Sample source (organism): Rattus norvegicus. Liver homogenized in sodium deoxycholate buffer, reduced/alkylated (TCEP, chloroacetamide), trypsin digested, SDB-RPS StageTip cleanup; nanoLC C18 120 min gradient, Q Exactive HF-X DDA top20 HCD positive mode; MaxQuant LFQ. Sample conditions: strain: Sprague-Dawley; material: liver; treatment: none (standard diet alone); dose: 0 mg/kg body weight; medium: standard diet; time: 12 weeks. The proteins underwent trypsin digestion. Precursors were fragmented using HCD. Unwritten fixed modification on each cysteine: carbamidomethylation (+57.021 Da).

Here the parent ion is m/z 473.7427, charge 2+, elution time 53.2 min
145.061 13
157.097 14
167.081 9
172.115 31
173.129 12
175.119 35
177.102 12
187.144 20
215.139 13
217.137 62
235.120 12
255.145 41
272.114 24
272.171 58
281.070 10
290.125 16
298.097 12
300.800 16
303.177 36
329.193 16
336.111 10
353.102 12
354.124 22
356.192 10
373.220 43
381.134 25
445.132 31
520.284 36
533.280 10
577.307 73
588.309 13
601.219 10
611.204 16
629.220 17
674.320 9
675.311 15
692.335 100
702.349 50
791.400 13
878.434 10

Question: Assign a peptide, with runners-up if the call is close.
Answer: MLNGLDQR (confidence 98%)

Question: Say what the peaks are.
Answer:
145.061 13 ?
157.097 14 ?
167.081 9 ?
172.115 31 ?
173.129 12 ?
175.119 35 y1+
177.102 12 ?
187.144 20 ?
215.139 13 ?
217.137 62 a2+
235.120 12 ?
255.145 41 ?
272.114 24 ?
272.171 58 ?
281.070 10 ?
290.125 16 ?
298.097 12 ?
300.800 16 ?
303.177 36 y2+
329.193 16 ?
336.111 10 ?
353.102 12 ?
354.124 22 ?
356.192 10 ?
373.220 43 ?
381.134 25 ?
445.132 31 ?
520.284 36 ?
533.280 10 ?
577.307 73 ?
588.309 13 y5+
601.219 10 ?
611.204 16 ?
629.220 17 ?
674.320 9 ?
675.311 15 ?
692.335 100 ?
702.349 50 y6+
791.400 13 ?
878.434 10 ?
Apparently also in the isolation window: M[Oxidation]CHPSVDGFTPR, 3+, precursor 473.88. Ions: 272.171 y2+ | 373.220 y3+ | 445.132 b3+ | 520.284 y4+ | 577.307 y5+ | 629.220 b5+ | 692.335 y6+ | 791.400 y7+ | 878.434 y8+